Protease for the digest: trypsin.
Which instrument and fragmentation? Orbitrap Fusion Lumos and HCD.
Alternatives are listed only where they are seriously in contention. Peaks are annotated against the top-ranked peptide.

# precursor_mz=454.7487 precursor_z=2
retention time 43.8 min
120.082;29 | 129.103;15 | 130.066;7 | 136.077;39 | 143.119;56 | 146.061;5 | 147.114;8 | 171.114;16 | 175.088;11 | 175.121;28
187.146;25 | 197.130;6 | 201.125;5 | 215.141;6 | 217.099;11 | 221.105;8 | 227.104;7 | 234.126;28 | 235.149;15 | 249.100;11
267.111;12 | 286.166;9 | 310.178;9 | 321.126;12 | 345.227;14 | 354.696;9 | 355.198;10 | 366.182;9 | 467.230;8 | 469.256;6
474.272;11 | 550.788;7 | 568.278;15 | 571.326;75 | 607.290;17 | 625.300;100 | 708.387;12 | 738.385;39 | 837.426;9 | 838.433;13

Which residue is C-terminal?
R, that is, arginine.

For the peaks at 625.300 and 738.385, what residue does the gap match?
A gap of 113.085 fits leucine or isoleucine (L/I), residue mass 113.084.

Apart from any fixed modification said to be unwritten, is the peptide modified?
No, none.

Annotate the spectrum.
175.121: y1+, 467.230: y3+, 568.278: y4+, 625.300: y5+, 738.385: y6+, 171.114: b2+, 607.290: y5-H2O+, 143.119: a2+, 136.077: imm(Y)

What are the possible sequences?
GLIGTYER
Probability: 99%
Further peaks fit a co-eluting peptide: NFYVEHPEVAR [z=3] - 345.227: y3+, 474.272: y4+, 571.326: y5+, 708.387: y6+, 837.426: y7+